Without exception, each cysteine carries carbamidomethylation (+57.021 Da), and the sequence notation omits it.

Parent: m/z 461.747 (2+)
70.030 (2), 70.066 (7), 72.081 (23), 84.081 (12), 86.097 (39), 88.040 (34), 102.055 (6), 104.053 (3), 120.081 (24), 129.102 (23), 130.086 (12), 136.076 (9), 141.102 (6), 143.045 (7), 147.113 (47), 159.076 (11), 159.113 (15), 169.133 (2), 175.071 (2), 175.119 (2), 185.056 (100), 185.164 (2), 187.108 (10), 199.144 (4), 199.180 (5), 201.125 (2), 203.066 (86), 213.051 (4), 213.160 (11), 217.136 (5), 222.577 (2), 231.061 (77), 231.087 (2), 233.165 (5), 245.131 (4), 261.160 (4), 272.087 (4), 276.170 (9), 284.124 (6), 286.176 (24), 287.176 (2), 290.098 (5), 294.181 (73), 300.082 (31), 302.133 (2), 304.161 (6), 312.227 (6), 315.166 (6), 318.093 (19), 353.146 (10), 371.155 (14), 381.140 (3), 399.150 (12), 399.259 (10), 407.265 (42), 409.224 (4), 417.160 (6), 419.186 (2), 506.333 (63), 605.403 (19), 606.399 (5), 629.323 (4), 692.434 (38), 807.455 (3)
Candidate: DDSVVLFK
Confidence: high, 99%
Molecular formula: C42H67N9O14 | Calculated mass: 921.4807 Da | Explained intensity: 77% | From protein: Protein disulfide-isomerase (PSYICH_LOCUS9341, A0A9P0GF67) | Position in protein: 200-207 | Organism: Psylliodes chrysocephalus | Measured neutral mass: 921.479 Da
Matched peaks: 147.113 is y1, 294.181 is y2, 407.265 is y3, 506.333 is y4, 605.403 is y5, 692.434 is y6, 807.455 is y7, 231.061 is b2, 318.093 is b3, 417.160 is b4, 129.102 is y1-H2O, 130.086 is y1-NH3, 276.170 is y2-H2O, 213.051 is b2-H2O, 300.082 is b3-H2O, 399.150 is b4-H2O, 88.040 is a1, 203.066 is a2, 290.098 is a3, 159.113 is int(SV-CO), 185.164 is int(VL-CO), 187.108 is int(SV), 199.144 is int(VV), 213.160 is int(VL), 233.165 is int(LF-CO), 261.160 is int(LF), 284.124 is int(DSV-H2O), 286.176 is int(SVV), 302.133 is int(DSV), 312.227 is int(VVL), 399.259 is int(SVVL), 72.081 is immonium V, 84.081 is immonium K-NH3, 86.097 is immonium L/I, 120.081 is immonium F

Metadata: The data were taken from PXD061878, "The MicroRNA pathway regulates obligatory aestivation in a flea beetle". The sample was prepared from Psylliodes chrysocephalus. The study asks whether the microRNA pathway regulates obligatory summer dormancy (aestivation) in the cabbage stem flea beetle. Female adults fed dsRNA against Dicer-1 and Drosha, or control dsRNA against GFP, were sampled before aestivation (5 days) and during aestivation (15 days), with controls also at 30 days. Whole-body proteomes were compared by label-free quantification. Sample details: material: whole body, adult females (pool of 4). Proteolytic enzyme: trypsin. MS/MS on Q Exactive, fragmentation by HCD.